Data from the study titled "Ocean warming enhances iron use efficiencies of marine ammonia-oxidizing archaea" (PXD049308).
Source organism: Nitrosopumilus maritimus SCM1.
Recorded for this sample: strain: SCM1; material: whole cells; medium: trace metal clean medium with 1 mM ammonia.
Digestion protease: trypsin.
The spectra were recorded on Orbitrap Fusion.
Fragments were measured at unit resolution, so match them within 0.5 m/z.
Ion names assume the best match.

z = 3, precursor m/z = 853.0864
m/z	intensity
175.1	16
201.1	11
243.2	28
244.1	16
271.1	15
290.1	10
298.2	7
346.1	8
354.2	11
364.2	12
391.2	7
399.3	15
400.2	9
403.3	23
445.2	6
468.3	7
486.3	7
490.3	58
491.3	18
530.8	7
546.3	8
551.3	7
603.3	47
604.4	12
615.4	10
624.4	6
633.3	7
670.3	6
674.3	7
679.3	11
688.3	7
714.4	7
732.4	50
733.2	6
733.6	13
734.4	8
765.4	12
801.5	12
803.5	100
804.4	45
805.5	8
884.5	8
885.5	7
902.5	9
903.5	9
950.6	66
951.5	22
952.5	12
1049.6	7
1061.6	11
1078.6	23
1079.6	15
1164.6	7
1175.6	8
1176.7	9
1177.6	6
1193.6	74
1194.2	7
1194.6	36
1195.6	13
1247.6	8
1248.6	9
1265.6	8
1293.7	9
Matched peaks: 175.1 -> y1+ +R; 290.1 -> y2+ +D; 403.3 -> y3+ +L; 490.3 -> y4+ +S; 603.3 -> y5+ +L; 732.4 -> y6+ +E; 803.5 -> y7+ +A; 950.6 -> y8+ +F; 1078.6 -> y9+ +Q; 1193.6 -> y10+ +D; 271.1 -> b4+; 399.3 -> b5+ +Q; 486.3 -> b6+ +S; 688.3 -> b8+ +TT; 801.5 -> b9+ +L; 902.5 -> b10+ +T; 1049.6 -> b11+ +F; 1164.6 -> b12+ +D; 1265.6 -> b13+ +T; 633.3 -> b13++; 714.4 -> y6-H2O+; 1061.6 -> y9-NH3+; 1175.6 -> y10-H2O+; 1176.7 -> y10-NH3+; 468.3 -> b6-H2O+; 670.3 -> b8-H2O+; 884.5 -> b10-H2O+; 1247.6 -> b13-H2O+; 1248.6 -> b13-NH3+; 624.4 -> b13-H2O++; 243.2 -> a4+; 491.3 -> y4+ 13C; 604.4 -> y5+ 13C; 951.5 -> y8+ 13C; 1079.6 -> y9+ 13C; 1177.6 -> y10-NH3+ 13C
Interpretation: GGGVQSTTLTFDTVDQFAELSLDR 99%
Bond coverage: 19 of 23; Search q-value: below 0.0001; Residues whose order the peaks leave open: G1-V4